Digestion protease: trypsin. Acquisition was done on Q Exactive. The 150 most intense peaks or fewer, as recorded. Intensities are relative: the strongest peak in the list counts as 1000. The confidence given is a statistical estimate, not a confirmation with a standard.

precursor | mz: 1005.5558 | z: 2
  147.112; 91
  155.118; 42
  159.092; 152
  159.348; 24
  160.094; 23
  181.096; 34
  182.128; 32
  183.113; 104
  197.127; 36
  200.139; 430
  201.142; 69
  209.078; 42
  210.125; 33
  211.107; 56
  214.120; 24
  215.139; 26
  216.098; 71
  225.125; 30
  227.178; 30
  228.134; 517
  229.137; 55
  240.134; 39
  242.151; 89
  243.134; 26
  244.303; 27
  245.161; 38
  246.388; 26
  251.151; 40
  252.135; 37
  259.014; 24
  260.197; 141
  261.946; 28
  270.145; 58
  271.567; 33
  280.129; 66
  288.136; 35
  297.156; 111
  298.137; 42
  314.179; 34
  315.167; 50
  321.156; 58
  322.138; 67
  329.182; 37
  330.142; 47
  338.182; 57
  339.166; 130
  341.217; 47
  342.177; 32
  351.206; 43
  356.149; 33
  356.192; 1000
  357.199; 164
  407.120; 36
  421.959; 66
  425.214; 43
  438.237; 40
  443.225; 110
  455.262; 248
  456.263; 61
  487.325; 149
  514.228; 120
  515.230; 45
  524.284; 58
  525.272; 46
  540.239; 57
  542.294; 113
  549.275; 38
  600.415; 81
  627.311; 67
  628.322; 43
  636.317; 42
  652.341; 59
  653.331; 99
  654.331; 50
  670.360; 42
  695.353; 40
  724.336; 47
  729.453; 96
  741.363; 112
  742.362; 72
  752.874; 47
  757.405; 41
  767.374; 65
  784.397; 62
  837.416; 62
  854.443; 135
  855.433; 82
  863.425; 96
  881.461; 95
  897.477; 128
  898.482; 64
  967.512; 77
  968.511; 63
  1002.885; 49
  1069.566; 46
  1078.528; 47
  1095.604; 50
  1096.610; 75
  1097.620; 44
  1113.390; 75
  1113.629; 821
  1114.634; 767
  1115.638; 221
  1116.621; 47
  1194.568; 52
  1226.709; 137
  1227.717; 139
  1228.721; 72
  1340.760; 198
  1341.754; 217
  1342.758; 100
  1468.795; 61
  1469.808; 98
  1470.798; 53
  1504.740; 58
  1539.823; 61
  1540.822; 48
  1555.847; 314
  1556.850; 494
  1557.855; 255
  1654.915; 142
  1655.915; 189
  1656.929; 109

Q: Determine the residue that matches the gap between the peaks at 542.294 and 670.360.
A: The residue mass of glutamine (Q) is 128.059, which matches the gap of 128.066.

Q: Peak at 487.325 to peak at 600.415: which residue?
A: The gap equals 113.090 and corresponds to leucine or isoleucine (L/I), which has a residue mass of 113.084.

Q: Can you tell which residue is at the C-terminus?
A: Lysine, symbol K.

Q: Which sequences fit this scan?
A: NLQVSQNLPTWELNIIK (99%)

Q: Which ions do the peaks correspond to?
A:
b3: 356.192
y9: 1113.629
y9 iso1: 1114.634
b2: 228.134
y13 iso1: 1556.850
a2: 200.139
y13: 1555.847
y13 iso2: 1557.855
b4: 455.262
y9 iso2: 1115.638
y11 iso1: 1341.754
y11: 1340.760
y14 iso1: 1655.915
b3 iso1: 357.199
imm(W): 159.092
y4: 487.325
y14: 1654.915
y2: 260.197
y10 iso1: 1227.717
y10: 1226.709
b3-NH3: 339.166
b8: 897.477
internal-PTWE: 514.228
b5: 542.294
internal-QVS-H2O: 297.156
internal-QVSQ: 443.225
y14 iso2: 1656.929
y11 iso2: 1342.758
b6-NH3: 653.331
y6: 729.453
y1: 147.112
internal-LQ: 242.151
y5: 600.415
y9-NH3: 1096.610
y10 iso2: 1228.721
internal-SQ: 216.098
a2 iso1: 201.142
internal-PTWEL: 627.311
b7-NH3: 767.374
b8 iso1: 898.482
b7: 784.397
b4 iso1: 456.263
b6-H2O: 652.341
b5-H2O: 524.284
b3-H2O: 338.182
b2-NH3: 211.107
b2 iso1: 229.137
b6-NH3 iso1: 654.331
internal-QVS: 315.167
internal-SQN: 330.142
internal-LQV: 341.217
b5-NH3: 525.272
internal-PTWE iso1: 515.230
y9-NH3 iso1: 1097.620
b6: 670.360
b4-NH3: 438.237
internal-TW: 288.136
b2-H2O: 210.125
internal-EL-H2O: 225.125
internal-EL-CO: 215.139
internal-EL: 243.134
imm(W) iso1: 160.094

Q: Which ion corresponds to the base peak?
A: The ion at m/z 356.192 is b3, corresponding to the first 3 residues (NLQ), charge 1+.

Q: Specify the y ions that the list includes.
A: y1, y2, y4, y5, y6, y9, y10, y11, y13 and y14.

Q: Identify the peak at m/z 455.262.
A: At m/z 455.262 the ion is b4, which denotes the first 4 residues (NLQV), charge 1+.